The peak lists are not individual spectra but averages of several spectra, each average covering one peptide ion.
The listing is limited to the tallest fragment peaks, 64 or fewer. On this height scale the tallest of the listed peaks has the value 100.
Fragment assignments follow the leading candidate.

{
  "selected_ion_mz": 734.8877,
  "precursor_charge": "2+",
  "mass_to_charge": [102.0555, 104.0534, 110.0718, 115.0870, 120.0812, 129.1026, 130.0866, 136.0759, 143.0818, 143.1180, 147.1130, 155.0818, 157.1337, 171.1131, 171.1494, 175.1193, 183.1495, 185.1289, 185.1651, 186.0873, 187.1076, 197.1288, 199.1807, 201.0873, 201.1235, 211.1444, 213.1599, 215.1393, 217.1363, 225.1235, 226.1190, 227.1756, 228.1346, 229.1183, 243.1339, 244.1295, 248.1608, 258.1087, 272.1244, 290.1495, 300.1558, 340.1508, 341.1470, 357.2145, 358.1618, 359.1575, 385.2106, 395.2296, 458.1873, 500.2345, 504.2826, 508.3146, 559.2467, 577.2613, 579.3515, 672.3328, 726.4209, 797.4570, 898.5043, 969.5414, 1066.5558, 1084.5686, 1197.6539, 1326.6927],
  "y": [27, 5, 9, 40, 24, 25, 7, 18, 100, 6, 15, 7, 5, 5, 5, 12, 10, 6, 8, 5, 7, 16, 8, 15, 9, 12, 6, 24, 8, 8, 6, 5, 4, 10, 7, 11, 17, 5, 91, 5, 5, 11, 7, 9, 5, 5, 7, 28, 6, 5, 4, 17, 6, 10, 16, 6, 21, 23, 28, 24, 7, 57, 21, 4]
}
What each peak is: 147.1130 y1; 248.1608 y2; 395.2296 y3; 508.3146 y4; 579.3515 y5; 726.4209 y6; 797.4570 y7; 898.5043 y8; 969.5414 y9; 1084.5686 y10; 1197.6539 y11; 1326.6927 y12; 143.0818 b2; 272.1244 b3; 385.2106 b4; 500.2345 b5; 129.1026 y1-18; 130.0866 y1-17; 1066.5558 y10-18; 115.0870 a2; 244.1295 a3; 357.2145 a4; 157.1337 int(AL-28); 185.1289 int(AL); 201.0873 int(AE); 201.1235 int(ID-28); 215.1393 int(EI-28); 225.1235 int(EI-18); 229.1183 int(ID); 243.1339 int(EI); 290.1495 int(AFA); 300.1558 int(IDA); 340.1508 int(EID-18); 358.1618 int(EID); 359.1575 int(DATA); 102.0555 imm(E); 120.0812 imm(F)
Interpretation: AAEIDATAFALFTK 0.99
Formula: C68H105N15O21
Theoretical neutral mass: 1467.7609 Da
Backbone bonds with an ion: 12 of 13
Protein match: Endonuclease 4 (nfo, P0A6C1)

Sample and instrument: Sample: Escherichia coli. These are HCD spectra.